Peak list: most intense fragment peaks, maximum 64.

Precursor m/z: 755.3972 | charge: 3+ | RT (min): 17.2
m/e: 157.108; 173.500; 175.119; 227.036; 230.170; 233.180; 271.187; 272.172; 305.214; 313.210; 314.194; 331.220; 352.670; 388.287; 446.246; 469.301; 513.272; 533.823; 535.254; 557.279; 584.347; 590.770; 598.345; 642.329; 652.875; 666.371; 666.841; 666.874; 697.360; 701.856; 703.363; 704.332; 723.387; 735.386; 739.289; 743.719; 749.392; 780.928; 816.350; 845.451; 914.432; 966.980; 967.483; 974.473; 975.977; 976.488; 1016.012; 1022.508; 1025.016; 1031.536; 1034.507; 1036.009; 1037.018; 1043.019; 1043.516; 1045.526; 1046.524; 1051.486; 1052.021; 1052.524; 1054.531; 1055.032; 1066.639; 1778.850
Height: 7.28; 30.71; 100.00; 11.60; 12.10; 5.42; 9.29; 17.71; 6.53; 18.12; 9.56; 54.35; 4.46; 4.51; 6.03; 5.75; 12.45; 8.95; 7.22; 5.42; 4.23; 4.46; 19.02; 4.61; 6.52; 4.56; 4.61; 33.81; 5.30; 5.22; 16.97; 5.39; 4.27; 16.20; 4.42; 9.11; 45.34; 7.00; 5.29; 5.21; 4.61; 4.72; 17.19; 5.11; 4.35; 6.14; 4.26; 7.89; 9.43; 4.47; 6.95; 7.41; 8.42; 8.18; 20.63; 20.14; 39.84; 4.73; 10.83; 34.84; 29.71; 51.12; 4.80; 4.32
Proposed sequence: (+304.21)-K(+304.21)AEEEHVEEEDRR [99%]
PTMs: a TMTpro tag on the N-terminus and a TMTpro tag on K1 | Molecular formula: C82[13C]14H156N24[15N]4O34 | Calculated monoisotopic mass: 2263.1690 Da | Mass error: +0.3 ppm | Matched intensity: 46% | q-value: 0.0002 | Observed mass: 2263.170 Da | Order taken from the database: K1-E3, V7-E8
Peak annotations:
m/z 175.119: y1
m/z 331.220: y2
m/z 446.246: y3
m/z 704.332: y5
m/z 352.670: y5 2+
m/z 535.254: y8 2+
m/z 469.301: b3 2+
m/z 1066.639: b4
m/z 533.823: b4 2+
m/z 598.345: b5 2+
m/z 666.874: b6 2+
m/z 780.928: b8 2+
m/z 845.451: b9 2+
m/z 967.483: b11 2+
m/z 157.108: y1-H2O
m/z 313.210: y2-H2O
m/z 314.194: y2-NH3
m/z 557.279: y4-H2O
m/z 816.350: y6-NH3
m/z 914.432: y7-H2O
m/z 1051.486: y8-H2O
m/z 590.770: y9-H2O 2+
m/z 1037.018: b12-NH3 2+
m/z 749.392: prec-H2O 3+
m/z 305.214: whole tag

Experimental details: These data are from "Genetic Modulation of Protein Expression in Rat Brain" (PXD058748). The specimen is from Rattus norvegicus. Conditions of this sample: material: whole brain. Proteins were digested with trypsin. Acquisition details: instrument Orbitrap Fusion, fragmentation HCD.